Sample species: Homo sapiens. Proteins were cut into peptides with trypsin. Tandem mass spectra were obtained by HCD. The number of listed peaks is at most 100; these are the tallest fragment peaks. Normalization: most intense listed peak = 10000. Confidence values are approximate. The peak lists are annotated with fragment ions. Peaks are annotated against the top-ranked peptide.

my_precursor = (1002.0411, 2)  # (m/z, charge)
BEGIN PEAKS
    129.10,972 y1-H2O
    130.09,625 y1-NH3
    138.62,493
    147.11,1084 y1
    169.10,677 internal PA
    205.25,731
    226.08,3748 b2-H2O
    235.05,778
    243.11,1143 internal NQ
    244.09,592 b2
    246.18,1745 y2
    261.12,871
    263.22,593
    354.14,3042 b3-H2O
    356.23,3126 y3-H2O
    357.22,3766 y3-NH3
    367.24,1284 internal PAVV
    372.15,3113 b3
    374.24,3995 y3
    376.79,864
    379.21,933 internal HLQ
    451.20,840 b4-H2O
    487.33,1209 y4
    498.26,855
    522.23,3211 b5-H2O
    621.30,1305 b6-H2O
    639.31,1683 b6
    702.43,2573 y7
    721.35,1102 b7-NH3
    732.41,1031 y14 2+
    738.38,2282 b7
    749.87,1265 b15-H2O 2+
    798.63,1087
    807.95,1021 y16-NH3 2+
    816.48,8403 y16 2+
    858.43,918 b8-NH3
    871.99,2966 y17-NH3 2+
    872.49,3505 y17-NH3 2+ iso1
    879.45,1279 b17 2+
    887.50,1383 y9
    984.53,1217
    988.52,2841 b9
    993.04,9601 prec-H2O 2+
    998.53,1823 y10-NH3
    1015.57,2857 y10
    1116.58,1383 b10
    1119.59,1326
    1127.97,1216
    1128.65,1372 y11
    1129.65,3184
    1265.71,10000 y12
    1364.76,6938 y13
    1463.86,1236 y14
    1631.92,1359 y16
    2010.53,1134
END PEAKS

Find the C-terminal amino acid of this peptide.
K, that is, lysine.

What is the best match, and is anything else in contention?
* ENQPAVVHLQGQGSAIQVK (very high)